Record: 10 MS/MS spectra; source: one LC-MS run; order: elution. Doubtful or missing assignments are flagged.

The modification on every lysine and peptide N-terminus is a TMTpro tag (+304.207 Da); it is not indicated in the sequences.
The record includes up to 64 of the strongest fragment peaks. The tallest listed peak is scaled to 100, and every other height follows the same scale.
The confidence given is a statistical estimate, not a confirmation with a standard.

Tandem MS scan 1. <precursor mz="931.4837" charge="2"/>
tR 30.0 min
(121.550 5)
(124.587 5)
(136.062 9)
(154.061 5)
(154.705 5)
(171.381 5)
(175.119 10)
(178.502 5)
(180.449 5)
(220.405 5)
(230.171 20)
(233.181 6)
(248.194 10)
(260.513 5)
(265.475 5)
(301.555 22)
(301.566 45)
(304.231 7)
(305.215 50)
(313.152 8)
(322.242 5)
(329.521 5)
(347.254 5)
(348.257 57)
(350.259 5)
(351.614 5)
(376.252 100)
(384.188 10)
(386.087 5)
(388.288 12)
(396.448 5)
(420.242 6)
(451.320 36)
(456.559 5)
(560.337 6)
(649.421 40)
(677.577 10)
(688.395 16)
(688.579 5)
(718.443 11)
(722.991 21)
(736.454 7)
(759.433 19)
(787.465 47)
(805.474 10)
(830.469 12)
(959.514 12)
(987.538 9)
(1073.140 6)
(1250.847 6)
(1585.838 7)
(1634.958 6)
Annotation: whole tag = 305.215, internal PSQ = 313.152, a1 = 348.257, b1 = 376.252, internal PSQA = 384.188, y1 = 451.320, b3 = 560.337, y3 = 649.421, b4 = 688.395, y4-H2O = 718.443, y4 = 736.454, b5 = 759.433, y5-H3PO4 = 805.474, b6 = 830.469, b7 = 959.514
Hits:
- APSQAAES[+79.9663]SPTK | 70%
- APSQAAESS[+79.9663]PTK | 25%
The fragments leave the site open.
Source protein: RalBP1-associated Eps domain-containing protein 2 (Reps2, Q80XA6) | Protein positions: 529-540

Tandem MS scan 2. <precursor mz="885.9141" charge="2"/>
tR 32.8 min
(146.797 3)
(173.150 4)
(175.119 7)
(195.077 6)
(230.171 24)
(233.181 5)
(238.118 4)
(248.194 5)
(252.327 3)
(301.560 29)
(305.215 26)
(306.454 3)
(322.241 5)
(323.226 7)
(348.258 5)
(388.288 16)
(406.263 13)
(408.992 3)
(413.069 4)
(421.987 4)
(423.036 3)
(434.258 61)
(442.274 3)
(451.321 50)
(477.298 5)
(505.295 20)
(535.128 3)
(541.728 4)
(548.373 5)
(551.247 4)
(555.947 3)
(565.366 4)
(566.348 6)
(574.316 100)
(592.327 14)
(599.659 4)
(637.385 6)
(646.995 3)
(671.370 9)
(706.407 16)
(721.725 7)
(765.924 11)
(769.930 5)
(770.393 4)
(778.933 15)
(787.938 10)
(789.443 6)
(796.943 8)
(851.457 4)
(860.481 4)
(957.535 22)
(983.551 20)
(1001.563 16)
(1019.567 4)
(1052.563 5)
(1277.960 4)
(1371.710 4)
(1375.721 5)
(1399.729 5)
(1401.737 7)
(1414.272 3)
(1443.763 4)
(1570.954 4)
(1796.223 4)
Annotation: whole tag = 305.215, a1 = 406.263, b1 = 434.258, y1 = 451.321, a2 = 477.298, b2 = 505.295, y6++ = 541.728, y2 = 566.348, b3-H2O = 574.316, b3 = 592.327, y3 = 637.385, b4-H2O = 671.370, y4-H3PO4 = 706.407
Hits:
- EASPPT[+79.9663]S[+79.9663]ADK | 50%
- EAS[+79.9663]PPTS[+79.9663]ADK | 45%
The fragments leave the site open.
Source protein: Microtubule-associated protein 2 (Map2, P20357) | Protein positions: 936-945

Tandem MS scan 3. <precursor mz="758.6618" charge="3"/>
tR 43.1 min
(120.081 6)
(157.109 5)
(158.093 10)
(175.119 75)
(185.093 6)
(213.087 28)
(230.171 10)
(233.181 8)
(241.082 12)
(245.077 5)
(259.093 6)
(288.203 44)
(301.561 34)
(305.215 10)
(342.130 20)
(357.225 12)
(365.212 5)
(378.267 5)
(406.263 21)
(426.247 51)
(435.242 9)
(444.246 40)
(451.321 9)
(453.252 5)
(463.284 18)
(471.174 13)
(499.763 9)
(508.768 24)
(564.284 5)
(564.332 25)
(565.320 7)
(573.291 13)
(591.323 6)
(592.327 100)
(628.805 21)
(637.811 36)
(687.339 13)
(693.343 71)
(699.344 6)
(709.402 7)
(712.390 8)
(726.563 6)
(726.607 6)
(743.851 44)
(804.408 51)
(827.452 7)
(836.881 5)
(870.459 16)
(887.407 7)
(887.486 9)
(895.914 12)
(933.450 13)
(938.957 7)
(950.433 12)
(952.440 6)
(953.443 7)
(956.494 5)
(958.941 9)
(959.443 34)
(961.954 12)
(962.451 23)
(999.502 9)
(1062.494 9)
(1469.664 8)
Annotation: imm. F = 120.081, y1-H2O = 157.109, y1-NH3 = 158.093, y1 = 175.119, y2 = 288.203, whole tag = 305.215, internal EPD = 342.130, y3-H3PO4 = 357.225, a1 = 378.267, b1 = 406.263, b2 = 463.284, internal FRS[+79.9663] = 471.174, a3 = 564.332, b3 = 592.327, b5 = 804.408, b6 = 933.450, b7 = 1062.494
Hits:
- TGEPDEEEGTFRS[+79.9663]S[+79.9663]IR | 75%
- TGEPDEEEGT[+79.9663]FRSS[+79.9663]IR | 20%
The fragments leave the site open.
Source protein: Phospholemman (Fxyd1, Q9Z239) | Protein positions: 70-85

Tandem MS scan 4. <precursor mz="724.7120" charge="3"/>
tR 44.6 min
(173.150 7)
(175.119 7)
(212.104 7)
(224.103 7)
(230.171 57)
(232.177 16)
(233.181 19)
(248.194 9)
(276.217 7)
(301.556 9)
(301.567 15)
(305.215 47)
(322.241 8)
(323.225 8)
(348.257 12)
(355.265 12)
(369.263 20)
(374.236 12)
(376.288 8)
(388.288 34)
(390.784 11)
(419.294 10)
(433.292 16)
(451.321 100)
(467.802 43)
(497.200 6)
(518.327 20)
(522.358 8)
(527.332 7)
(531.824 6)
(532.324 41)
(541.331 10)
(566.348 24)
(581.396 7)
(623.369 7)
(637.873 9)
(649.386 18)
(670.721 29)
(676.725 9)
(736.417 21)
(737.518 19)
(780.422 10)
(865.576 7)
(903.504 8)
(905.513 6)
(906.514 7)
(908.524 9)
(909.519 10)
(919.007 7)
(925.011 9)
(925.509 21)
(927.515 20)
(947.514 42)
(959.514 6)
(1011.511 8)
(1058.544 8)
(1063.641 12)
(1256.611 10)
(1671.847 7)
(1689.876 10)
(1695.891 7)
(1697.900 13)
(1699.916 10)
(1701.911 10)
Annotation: whole tag = 305.215, b1++ = 369.263, b2++ = 433.292, y1 = 451.321, b3-H3PO4++ = 467.802, b4-H3PO4++ = 532.324, y2 = 566.348, b6-H3PO4++ = 637.873, y3-CH4SO = 649.386, y4-CH4SO = 736.417, b1 = 737.518, b2 = 865.576, y6-CH4SO = 947.514, y6 = 1011.511, b4-H3PO4 = 1063.641
Hits:
- KQS[+79.9663]EPNSM[+15.9949]DK | 99%
Error: +1.2 ppm | Source protein: Sodium-driven chloride bicarbonate exchanger (Slc4a10, Q5DTL9) | Protein positions: 245-254

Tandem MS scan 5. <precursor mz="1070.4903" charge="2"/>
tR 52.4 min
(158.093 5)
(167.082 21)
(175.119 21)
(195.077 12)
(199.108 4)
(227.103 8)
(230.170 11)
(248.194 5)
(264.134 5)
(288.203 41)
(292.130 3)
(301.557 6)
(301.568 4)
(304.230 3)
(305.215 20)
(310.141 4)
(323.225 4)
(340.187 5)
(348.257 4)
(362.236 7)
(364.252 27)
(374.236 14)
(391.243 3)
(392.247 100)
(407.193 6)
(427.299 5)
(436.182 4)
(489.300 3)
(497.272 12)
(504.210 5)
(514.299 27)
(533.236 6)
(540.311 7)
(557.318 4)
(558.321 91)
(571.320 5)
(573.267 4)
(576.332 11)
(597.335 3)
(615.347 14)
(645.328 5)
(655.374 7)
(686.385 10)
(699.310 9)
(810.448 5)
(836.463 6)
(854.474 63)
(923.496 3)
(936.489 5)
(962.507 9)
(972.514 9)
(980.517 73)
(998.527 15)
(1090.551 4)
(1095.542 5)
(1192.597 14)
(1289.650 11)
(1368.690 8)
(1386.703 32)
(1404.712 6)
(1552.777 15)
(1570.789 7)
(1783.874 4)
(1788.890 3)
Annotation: y1-NH3 = 158.093, y1 = 175.119, internal TP = 199.108, internal PE = 227.103, y2 = 288.203, whole tag = 305.215, internal PPD = 310.141, internal PEI = 340.187, a1 = 364.252, b1 = 392.247, internal PPPD = 407.193, b2 = 489.300, y4-NH3 = 497.272, y4 = 514.299, b3-H3PO4 = 558.321, y5-H2O = 597.335, y5 = 615.347, y13-H3PO4++ = 645.328, b4-H3PO4 = 655.374, y6 = 686.385, y8-H2O = 836.463, y8 = 854.474, y9-H3PO4 = 923.496, y10-H3PO4 = 980.517, y11-H3PO4 = 1095.542, y12-H3PO4 = 1192.597, y13-H3PO4 = 1289.650, y14-H3PO4 = 1386.703
Hits:
- SPS[+79.9663]PPPDGS[+79.9663]PAATPEIR | 95%
Error: +2.3 ppm | Source protein: Myc box-dependent-interacting protein 1 (Bin1, O08539) | Protein positions: 296-312

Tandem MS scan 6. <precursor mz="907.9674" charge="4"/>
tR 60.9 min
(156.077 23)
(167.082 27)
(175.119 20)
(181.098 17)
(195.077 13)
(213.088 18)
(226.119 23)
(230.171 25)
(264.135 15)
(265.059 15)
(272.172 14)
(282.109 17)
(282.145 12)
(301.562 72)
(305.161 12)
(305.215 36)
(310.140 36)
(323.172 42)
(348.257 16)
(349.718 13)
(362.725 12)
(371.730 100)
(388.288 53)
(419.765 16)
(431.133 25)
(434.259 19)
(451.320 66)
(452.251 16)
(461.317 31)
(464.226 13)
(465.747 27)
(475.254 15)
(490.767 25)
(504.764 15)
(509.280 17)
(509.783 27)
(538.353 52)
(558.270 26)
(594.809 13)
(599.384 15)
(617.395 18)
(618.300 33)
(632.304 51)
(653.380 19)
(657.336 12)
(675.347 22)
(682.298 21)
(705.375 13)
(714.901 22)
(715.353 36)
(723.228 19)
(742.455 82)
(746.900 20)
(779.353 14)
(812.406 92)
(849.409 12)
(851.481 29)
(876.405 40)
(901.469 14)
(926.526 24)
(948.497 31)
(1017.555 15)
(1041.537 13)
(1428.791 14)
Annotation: y1 = 156.077, whole tag = 305.215, internal PPD = 310.140, internal PPQ = 323.172, b4-H3PO4++ = 371.730, b1 = 461.317, y4-CH4SO = 464.226, b6++ = 504.764, b8-H2O++ = 594.809, internal PSK-H2O = 599.384, internal PSK = 617.395, y6-CH4SO = 618.300, internal PPQPPD = 632.304, y6 = 682.298, y11-CH4SO++ = 714.901, y7-CH4SO = 715.353, b4-H3PO4 = 742.455, y11++ = 746.900, y7 = 779.353, y8-CH4SO = 812.406, y8 = 876.405, y14++ = 901.469, internal PPDPSK = 926.526, y11-CH4SO = 1428.791
Hits:
- RPTT[+79.9663]PAPTPTTPPQPPDPSKPPPGPM[+15.9949]QH | 80%
- RPT[+79.9663]TPAPTPTTPPQPPDPSKPPPGPM[+15.9949]QH | 10%
The fragments leave the site open.
Source protein: E3 ubiquitin-protein ligase PPP1R11 (Ppp1r11, A5A4Y9) | Protein positions: 104-131

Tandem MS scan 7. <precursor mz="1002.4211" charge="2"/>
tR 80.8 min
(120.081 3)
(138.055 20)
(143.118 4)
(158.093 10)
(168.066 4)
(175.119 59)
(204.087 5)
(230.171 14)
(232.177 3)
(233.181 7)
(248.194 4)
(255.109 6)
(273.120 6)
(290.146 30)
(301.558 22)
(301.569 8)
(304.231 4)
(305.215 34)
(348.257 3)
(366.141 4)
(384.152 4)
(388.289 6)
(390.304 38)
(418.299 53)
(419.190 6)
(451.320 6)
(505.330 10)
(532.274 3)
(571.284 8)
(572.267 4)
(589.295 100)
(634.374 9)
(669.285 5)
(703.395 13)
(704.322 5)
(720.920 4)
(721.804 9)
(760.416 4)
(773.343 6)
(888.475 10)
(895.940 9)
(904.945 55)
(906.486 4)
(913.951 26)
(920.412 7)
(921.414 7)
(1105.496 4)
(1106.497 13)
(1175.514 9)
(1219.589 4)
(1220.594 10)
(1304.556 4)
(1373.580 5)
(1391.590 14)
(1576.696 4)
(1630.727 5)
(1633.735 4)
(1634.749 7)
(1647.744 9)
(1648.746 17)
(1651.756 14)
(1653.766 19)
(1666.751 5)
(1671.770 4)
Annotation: imm. F = 120.081, y1-NH3 = 158.093, y1 = 175.119, y2-NH3 = 273.120, y2 = 290.146, whole tag = 305.215, a1 = 390.304, b1 = 418.299, y3 = 419.190, b2 = 505.330, y4 = 532.274, y5-H2O = 571.284, y5-NH3 = 572.267, y5 = 589.295, b3 = 634.374, b4-H3PO4 = 703.395, y6 = 704.322, b5-H3PO4 = 760.416, y7-H3PO4 = 773.343, b6-H3PO4 = 888.475, y8-H3PO4 = 920.412, y8-H3PO4 isotope = 921.414, y10-H3PO4 = 1105.496
Hits:
- ISES[+79.9663]GQFS[+79.9663]DGLEDR | 99%
Error: +1.5 ppm | Source protein: Transmembrane protein 163 (Tmem163, Q8C996) | Protein positions: 53-66

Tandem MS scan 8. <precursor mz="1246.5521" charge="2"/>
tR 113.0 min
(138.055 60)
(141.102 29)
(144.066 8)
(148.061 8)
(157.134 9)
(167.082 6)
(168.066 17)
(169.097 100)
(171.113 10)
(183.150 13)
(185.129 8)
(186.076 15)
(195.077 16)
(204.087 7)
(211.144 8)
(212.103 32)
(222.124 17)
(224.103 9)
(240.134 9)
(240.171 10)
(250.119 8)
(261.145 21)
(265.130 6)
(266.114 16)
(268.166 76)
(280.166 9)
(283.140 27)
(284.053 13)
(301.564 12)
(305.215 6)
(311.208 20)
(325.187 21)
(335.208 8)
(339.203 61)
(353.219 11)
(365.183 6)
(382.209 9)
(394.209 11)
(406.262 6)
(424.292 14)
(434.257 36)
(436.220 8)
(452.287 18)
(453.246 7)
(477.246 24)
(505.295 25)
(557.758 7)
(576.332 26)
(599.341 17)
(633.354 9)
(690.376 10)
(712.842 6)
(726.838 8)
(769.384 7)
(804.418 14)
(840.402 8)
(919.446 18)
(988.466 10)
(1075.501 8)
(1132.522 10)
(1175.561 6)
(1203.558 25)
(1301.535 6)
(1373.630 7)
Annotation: y1 = 148.061, y2 = 261.145, internal PAV = 268.166, internal NPA = 283.140, whole tag = 305.215, internal PIN = 325.187, internal PAVA = 339.203, internal NPAV = 382.209, a1 = 406.262, b1 = 434.257, internal PAVAL = 452.287, b2 = 505.295, b3 = 576.332, y6 = 599.341, b4 = 633.354, b5 = 690.376, b6 = 804.418, b7 = 919.446, b8-H3PO4 = 988.466, b9-H3PO4 = 1075.501, b10-H3PO4 = 1132.522, b11-H3PO4 = 1203.558, b11 = 1301.535
Hits:
- EAAGGNDS[+79.9663]SGATS[+79.9663]PINPAVALE | 65%
- EAAGGNDSS[+79.9663]GATS[+79.9663]PINPAVALE | 25%
The fragments leave the site open.
Source protein: Neural cell adhesion molecule L1 (L1cam, P11627) | Protein positions: 1239-1260

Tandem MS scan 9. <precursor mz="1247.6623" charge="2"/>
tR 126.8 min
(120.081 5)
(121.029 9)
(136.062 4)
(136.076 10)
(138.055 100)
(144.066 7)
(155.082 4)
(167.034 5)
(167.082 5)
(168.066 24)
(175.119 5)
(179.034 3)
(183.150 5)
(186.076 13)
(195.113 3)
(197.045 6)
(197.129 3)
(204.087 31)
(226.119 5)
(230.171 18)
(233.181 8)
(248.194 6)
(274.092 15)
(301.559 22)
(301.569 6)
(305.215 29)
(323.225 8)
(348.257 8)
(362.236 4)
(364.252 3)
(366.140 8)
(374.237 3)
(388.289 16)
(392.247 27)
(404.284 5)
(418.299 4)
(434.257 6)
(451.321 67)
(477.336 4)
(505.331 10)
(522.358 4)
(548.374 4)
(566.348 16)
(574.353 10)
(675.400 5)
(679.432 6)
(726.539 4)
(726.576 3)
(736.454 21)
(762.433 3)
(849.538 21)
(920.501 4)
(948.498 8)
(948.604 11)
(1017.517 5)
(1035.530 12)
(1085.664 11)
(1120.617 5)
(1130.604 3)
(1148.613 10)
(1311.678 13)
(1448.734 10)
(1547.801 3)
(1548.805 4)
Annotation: imm. Y = 136.076, whole tag = 305.215, a1 = 364.252, b1 = 392.247, y1 = 451.321, a2 = 477.336, b2 = 505.331, y2 = 566.348, b3-H3PO4 = 574.353, b4-H3PO4 = 675.400, y3 = 679.432, y4 = 736.454, b5-H3PO4 = 762.433, y5 = 849.538, b7-H3PO4 = 948.498, y6 = 948.604, b8-H3PO4 = 1035.530, y7 = 1085.664, b9-H3PO4 = 1148.613, b10-H3PO4 = 1311.678, b11-H3PO4 = 1448.734, b12-H3PO4 = 1547.801, b12-H3PO4 isotope = 1548.805
Hits:
- SLS[+79.9663]TSGESLYHVLGLDK | 70%
- SLST[+79.9663]SGESLYHVLGLDK | 15%
- SLSTS[+79.9663]GESLYHVLGLDK | 10%
The fragments leave the site open.
Source protein: DnaJ homolog subfamily C member 5 (Dnajc5, P60904) | Protein positions: 8-24

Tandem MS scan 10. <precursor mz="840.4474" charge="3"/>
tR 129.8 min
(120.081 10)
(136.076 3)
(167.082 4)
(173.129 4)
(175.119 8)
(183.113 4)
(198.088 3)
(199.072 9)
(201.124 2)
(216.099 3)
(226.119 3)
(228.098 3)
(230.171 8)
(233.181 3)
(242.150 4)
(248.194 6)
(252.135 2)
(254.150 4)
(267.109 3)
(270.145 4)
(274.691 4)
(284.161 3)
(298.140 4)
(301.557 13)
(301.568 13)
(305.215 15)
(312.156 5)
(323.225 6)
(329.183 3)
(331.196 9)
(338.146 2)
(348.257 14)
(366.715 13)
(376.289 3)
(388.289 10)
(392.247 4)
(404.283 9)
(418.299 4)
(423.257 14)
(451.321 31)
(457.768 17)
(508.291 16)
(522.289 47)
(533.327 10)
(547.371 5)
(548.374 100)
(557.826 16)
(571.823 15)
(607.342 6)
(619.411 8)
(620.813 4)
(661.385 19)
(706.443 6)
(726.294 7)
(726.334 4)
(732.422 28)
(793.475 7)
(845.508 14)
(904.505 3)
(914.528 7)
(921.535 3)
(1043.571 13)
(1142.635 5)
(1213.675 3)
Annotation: internal SL-CO = 173.129, internal SL-H2O = 183.113, internal QS-H2O = 198.088, internal SL = 201.124, internal QS = 216.099, internal LQ = 242.150, y2++ = 274.691, whole tag = 305.215, internal SLQ = 329.183, a1 = 376.289, b1 = 404.283, y1 = 451.321, b2 = 533.327, y2 = 548.374, y3 = 619.411, b3 = 661.385, y4 = 706.443, b4 = 732.422, y5 = 793.475, b5 = 845.508, y6-NH3 = 904.505, b6-H3PO4 = 914.528, y6 = 921.535, b7-H3PO4 = 1043.571, b8-H3PO4 = 1142.635, b9-H3PO4 = 1213.675
Hits:
- VEQALS[+79.9663]EVASSLQSSAPK | 99%
Error: +1.1 ppm | Source protein: Tetratricopeptide repeat protein 7B (Ttc7b, E9Q6P5) | Protein positions: 668-685

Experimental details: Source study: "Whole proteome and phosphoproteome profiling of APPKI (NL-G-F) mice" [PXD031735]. Organism(s): Mus musculus. Brain proteome and phosphoproteome of APP knock-in (NL-G-F) mice were profiled with TMT labelling and compared with wild type controls to understand molecular changes in amyloid pathology. Conditions of this sample: material: brain. Peptides were generated by digestion with trypsin. The instrument in this experiment was Q Exactive HF; ions were fragmented by HCD.